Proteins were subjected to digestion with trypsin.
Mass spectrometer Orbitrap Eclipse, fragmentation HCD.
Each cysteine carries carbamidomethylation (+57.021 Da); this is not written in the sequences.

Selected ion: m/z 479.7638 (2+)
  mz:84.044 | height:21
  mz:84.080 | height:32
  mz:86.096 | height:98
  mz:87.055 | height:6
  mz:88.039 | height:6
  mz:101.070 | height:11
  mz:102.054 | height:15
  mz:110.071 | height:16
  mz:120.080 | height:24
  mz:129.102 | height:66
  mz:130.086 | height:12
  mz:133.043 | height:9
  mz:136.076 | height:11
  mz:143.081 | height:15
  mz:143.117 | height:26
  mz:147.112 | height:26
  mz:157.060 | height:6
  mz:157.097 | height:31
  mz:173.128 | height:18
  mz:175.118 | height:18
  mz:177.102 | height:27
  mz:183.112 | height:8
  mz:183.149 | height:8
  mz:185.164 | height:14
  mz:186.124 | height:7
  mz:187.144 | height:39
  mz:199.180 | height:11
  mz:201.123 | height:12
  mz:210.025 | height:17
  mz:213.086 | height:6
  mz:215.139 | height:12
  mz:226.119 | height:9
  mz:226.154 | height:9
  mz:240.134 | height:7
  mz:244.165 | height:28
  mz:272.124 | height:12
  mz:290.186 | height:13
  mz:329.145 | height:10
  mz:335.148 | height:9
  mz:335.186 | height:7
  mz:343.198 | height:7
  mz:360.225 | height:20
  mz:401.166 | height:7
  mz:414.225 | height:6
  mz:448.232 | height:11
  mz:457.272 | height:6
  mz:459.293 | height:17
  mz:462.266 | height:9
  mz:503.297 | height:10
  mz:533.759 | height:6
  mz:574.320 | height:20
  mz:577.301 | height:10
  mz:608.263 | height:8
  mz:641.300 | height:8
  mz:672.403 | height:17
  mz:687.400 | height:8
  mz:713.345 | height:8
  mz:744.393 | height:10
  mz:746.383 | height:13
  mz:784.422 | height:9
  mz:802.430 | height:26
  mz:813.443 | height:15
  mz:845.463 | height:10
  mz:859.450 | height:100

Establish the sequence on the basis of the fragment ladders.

Precursor neutral mass is 957.513 Da (m/z 479.7638, charge state 2+).

y series (read from the C-terminus; start 19.018, water plus a proton):
y1 147.112: +128.094 = K
y3 360.225: +213.113 = a gap consistent with G + R, or N + V
y4 459.293: +99.068 = V
y5 574.320: +115.027 = D
y6 687.400: +113.080 = L/I
y7 802.430: +115.030 = a mass that would fit D
y8 859.450: +57.020 = G
From the last y ion up to MH+: 99.07 = V

b-ion series, N-terminus onward, starting at 1.007 (a proton):
b ion 157.097: +156.090 = a gap consistent with R, or G + V
b ion 272.124: +115.027 = a mass that would fit D
b ion 713.345: +441.221 = a gap (residues unknown)
MH+ minus water minus the last b ion: 227.16 = a gap consistent with K + V

Joining the ladders at b 713.345 and y 360.225: 114.04 = N
Joining the ladders at b 713.345 and y 147.112: 99.07 = V

Together the steps give VG<gap 115.027>LDVNVK, with each open stretch written as its mass. L stands for leucine or isoleucine, which have the same mass.

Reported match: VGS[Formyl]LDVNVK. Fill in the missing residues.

115.027 = S[Formyl] (calculated 115.027)
Calculated mass 957.513 Da; observed 957.513 Da.

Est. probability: 90%
Interpreted peaks: {"y8": 859.450, "imm L/I": 86.096, "a2": 129.102, "imm K-NH3": 84.080, "b2": 157.097, "y7": 802.430, "y1": 147.112, "y5": 574.320, "y3": 360.225, "y4": 459.293, "b3": 272.124, "y1-NH3": 130.086, "DVN internal": 329.145, "y7-H2O": 784.422, "y6": 687.400, "b7": 713.345, "GS[Formyl]LD internal": 401.166, "y3-NH3": 343.198, "imm D": 88.039, "imm N": 87.055}